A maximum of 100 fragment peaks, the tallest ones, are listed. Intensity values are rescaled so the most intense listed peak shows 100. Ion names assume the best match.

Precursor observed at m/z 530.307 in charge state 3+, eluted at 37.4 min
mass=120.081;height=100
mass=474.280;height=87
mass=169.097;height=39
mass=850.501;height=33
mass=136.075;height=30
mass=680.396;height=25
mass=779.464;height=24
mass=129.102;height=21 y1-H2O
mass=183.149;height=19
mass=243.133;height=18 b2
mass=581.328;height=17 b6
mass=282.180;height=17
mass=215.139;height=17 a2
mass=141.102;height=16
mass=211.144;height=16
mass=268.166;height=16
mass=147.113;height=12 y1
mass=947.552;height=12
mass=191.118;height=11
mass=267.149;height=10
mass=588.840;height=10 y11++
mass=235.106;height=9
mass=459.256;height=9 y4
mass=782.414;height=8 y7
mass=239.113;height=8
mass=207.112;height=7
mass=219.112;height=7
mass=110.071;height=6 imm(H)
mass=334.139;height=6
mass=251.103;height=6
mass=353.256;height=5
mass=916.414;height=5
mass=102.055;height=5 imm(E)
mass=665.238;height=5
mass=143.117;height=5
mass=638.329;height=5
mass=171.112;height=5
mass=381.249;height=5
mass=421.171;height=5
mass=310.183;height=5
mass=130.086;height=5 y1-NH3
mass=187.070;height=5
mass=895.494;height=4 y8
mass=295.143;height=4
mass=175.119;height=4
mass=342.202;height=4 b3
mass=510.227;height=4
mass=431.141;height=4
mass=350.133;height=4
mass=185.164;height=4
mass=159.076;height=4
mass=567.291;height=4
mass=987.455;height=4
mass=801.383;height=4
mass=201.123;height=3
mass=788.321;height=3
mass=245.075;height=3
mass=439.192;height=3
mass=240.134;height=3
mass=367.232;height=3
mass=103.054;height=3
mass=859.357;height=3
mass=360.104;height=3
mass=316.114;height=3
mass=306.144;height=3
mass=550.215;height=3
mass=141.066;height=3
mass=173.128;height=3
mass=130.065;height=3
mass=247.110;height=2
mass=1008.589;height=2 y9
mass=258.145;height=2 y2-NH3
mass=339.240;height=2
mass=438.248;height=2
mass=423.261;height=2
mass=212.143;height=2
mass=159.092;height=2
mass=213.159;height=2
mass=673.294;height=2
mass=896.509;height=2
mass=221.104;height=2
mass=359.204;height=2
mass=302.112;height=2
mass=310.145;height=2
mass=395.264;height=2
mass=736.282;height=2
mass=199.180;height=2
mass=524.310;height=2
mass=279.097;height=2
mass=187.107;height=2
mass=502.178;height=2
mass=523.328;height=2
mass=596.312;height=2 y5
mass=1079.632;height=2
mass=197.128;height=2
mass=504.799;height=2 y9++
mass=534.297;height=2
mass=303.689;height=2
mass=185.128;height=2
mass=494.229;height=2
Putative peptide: LEVAPALISVHPSQK
Posterior probability: 90%
PTMs: none
Calculated mass: 1587.8984 Da
Explained intensity: 17%
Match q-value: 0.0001
Residues the ladder does not order: L1-E2, P5-A6, S9-V10, P12-Q14
Likely co-fragmented peptide: LPAVVGTLYK, 2+, precursor 530.82. Ions: b2 211.14, b3 282.18, b4 381.25, y3 423.26, y4 524.31, y6 680.40, y7 779.46, y8 850.50, y9 947.55

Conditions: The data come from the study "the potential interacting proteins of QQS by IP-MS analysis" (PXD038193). Material from Arabidopsis thaliana was analysed. Sample conditions: material: anthers; time: flower stage 12-15; genotype: QQS overexpression (35S:QQS-Flag); extract: anti-FLAG immunoprecipitation. Protease used: trypsin. Spectra were recorded on LTQ using HCD fragmentation.